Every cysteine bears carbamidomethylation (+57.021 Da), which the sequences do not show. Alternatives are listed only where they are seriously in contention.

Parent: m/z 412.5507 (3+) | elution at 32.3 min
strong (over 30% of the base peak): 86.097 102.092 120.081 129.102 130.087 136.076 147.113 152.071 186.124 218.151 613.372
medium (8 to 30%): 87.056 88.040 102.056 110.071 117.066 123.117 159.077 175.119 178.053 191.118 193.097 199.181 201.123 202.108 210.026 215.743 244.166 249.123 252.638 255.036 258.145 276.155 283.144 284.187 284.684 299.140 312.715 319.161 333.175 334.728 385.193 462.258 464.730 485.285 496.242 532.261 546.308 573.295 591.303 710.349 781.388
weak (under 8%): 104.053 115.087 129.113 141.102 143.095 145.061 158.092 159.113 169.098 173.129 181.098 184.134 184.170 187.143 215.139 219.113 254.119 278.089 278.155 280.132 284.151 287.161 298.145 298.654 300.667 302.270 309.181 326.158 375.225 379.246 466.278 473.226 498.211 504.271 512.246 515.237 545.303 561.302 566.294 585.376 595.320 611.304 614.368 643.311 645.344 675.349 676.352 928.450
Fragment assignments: imm(L/I) 86.10, a1 87.06, imm(E) 102.06, imm(F) 120.08, y1-18 129.10, imm(R) 129.11, y1-17 130.09, y1 147.11, b3(2+) 193.10, y2-18 258.15, y2 276.16, y3 375.23, b3 385.19, y4 462.26, y8(2+) 504.27, b4-17 515.24, b4 532.26, y9(2+) 561.30, y5-18 573.30, y5 591.30, b5 645.34
Top hit: NNRFIESVEK
Certainty: high
Also possible: n/a
Elemental formula: C53H86N16O18
Theoretical neutral mass: 1234.6306 Da
Precursor mass error: -0.3 ppm
Matched intensity: 37%
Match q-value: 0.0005
Protein: Large ribosomal subunit protein bL19c (rpl19, D1J767)
Protein positions: 14-23
Precursor neutral mass: 1234.630 Da
Residues whose order the peaks leave open: none

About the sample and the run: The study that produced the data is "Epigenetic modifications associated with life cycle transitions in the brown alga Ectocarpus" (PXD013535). Biological source: Ectocarpus siliculosus. Conditions of this sample: strain: Ec32; material: histones from isolated nuclei; extract: acid-extracted histones, SDS-PAGE gel band, protease digest. Peptides were produced with trypsin as the protease. Fragmentation by HCD; spectra measured on Q Exactive HF-X.